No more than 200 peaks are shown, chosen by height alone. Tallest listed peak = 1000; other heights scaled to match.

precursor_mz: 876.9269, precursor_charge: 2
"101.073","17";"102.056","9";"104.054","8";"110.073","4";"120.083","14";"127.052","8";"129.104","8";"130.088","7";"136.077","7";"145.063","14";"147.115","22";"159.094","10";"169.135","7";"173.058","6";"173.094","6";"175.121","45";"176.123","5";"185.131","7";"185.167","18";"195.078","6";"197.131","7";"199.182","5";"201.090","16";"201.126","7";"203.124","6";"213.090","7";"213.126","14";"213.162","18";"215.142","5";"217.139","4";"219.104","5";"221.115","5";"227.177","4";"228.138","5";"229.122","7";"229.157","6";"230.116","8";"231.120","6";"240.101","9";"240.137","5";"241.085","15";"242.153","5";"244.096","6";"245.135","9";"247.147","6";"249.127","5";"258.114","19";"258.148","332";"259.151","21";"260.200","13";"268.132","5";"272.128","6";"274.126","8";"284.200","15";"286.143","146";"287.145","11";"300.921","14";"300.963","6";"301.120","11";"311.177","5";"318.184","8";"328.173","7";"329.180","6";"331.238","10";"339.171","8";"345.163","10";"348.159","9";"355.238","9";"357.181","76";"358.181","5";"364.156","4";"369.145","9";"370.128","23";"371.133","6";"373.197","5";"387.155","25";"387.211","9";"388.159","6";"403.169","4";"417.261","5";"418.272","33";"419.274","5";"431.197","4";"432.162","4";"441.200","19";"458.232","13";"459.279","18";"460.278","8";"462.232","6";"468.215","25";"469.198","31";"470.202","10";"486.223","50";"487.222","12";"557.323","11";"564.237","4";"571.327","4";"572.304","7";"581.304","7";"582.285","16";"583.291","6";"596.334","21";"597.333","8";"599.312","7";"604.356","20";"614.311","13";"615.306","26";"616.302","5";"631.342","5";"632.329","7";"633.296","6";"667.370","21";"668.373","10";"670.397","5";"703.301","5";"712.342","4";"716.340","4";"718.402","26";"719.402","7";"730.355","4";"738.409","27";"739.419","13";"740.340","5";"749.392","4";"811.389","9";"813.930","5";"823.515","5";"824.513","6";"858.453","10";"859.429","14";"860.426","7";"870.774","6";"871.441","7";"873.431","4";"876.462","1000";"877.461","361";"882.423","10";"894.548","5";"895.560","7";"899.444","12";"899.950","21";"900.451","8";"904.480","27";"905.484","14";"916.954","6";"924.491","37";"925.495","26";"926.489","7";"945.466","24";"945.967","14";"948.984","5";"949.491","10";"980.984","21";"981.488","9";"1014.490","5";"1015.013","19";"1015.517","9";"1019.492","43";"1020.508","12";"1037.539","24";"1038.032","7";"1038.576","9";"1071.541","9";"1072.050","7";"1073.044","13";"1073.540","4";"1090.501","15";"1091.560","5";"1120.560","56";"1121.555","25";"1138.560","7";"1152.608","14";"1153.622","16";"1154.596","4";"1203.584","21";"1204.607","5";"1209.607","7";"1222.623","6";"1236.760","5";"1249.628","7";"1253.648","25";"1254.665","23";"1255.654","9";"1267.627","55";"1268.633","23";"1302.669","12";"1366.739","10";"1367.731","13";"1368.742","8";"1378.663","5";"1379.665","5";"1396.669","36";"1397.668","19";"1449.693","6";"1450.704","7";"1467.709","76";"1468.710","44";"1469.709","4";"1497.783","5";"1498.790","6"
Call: D(+57.02)IAEFTDWNWSALK - 0.35 / (+57.02)-DIAEFTDWNWSALK - 0.30 / none of these - 0.35
The peaks do not settle the modification site.
Neutral mass: 1751.839 Da
Interpreted peaks for the leading candidate: 147.115 -> y1+, 260.200 -> y2+, 331.238 -> y3+, 418.272 -> y4+, 604.356 -> y5+, 718.402 -> y6+, 904.480 -> y7+, 1120.560 -> y9+, 1267.627 -> y10+, 1396.669 -> y11+, 1467.709 -> y12+, 286.143 -> b2+, 357.181 -> b3+, 486.223 -> b4+, 633.296 -> b5+, 129.104 -> y1-H2O+, 130.088 -> y1-NH3+, 1378.663 -> y11-H2O+, 1449.693 -> y12-H2O+, 268.132 -> b2-H2O+, 339.171 -> b3-H2O+, 468.215 -> b4-H2O+, 716.340 -> b6-H2O+, 145.063 -> a1+, 258.148 -> a2+, 458.232 -> a4+, 173.094 -> internal AE-CO, 185.131 -> internal IA, 201.090 -> internal AE, 249.127 -> internal FT, 345.163 -> internal WSA, 348.159 -> internal AEF, 364.156 -> internal FTD, 403.169 -> internal TDW, 102.056 -> imm(E), 120.083 -> imm(F), 159.094 -> imm(W), 259.151 -> a2+ isotope, 287.145 -> b2+ isotope, 358.181 -> b3+ isotope, 419.274 -> y4+ isotope, 719.402 -> y6+ isotope, 905.484 -> y7+ isotope, 1121.555 -> y9+ isotope, 1268.633 -> y10+ isotope, 1379.665 -> y11-H2O+ isotope, 1397.668 -> y11+ isotope, 1450.704 -> y12-H2O+ isotope, 1468.710 -> y12+ isotope, 1469.709 -> y12+ 2nd isotope

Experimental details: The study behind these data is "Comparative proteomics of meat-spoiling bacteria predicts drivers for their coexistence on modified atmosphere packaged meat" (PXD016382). Conditions of this sample: material: bacterial cells; medium: meat simulation medium; time: exponential growth phase. Digested with trypsin. The instrument in this experiment was Q Exactive HF-X; ions were fragmented by HCD.